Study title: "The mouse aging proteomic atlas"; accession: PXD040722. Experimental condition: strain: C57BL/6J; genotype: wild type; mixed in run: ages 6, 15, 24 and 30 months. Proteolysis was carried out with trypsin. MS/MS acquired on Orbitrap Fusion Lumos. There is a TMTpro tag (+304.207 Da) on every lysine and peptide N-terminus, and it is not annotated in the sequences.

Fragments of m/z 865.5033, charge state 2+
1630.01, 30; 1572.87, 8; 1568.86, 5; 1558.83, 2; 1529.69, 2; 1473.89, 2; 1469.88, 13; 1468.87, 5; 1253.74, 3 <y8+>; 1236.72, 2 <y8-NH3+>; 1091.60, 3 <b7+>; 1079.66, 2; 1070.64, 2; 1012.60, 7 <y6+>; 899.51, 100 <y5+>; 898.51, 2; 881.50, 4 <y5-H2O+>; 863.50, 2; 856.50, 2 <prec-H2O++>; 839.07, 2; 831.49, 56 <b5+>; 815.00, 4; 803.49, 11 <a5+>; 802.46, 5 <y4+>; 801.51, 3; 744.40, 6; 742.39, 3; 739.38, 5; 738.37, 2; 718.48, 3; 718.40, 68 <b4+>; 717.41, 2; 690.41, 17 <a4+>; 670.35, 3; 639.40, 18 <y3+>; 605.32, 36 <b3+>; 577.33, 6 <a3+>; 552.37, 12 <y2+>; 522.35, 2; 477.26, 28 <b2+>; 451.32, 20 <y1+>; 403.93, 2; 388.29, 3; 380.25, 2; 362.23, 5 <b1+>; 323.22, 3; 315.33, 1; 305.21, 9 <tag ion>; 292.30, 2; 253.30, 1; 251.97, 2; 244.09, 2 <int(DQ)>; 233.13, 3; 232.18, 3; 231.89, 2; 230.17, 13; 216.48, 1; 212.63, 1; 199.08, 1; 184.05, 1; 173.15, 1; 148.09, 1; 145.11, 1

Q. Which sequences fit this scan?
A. GDQLIPYSTK
Confidence in the match: 99%
Also possible: none found

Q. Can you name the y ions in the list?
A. y1, y2, y3, y4, y5, y6 and y8.

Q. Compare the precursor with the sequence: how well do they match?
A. Compared with the calculated m/z (865.5026), the error amounts to +0.8 ppm.

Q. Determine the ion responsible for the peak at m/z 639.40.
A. m/z 639.40 corresponds to y3+, i.e. the last 3 residues (STK), charge 1+.